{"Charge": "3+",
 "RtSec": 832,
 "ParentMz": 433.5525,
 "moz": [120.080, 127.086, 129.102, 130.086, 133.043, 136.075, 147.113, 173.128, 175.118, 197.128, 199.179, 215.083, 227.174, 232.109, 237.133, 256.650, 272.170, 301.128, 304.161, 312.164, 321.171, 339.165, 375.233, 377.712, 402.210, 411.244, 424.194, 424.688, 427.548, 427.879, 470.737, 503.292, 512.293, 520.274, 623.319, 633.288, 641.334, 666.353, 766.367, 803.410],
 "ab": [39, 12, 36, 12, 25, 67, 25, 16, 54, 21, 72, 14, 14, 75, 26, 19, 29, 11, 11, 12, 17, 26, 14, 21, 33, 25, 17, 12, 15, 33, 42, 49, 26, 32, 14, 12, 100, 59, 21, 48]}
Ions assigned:
* 175.12 = y1 +R
* 503.29 = y5
* 666.35 = y6 +Y
* 803.41 = y7 +H
* 402.21 = y7^2
* 470.74 = y8^2 +H
* 520.27 = y9^2 +V
* 633.29 = b5
* 133.04 = a1
* 232.11 = a2
* 427.55 = precursor-18^3
* 427.88 = precursor-17^3
* 237.13 = VH internal
* 301.13 = HY internal
* 136.08 = imm. Y
Ranked matches:
1) C[Carbamidomethyl]VVHHYGGLTR | 99%
PTMs: carbamidomethylation on C1; Error: +0.5 ppm; Explained intensity: 48%; Bonds covered: 6 of 10; Protein's organism: Caenorhabditis elegans; Order not fixed by the main ion series: C1-V2, G7-T10

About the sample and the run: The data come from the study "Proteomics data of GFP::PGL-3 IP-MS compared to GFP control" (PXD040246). Sample origin: Caenorhabditis elegans. Proteins were cut into peptides with trypsin. Fragment spectra were generated by HCD and measured on Orbitrap Exploris 480.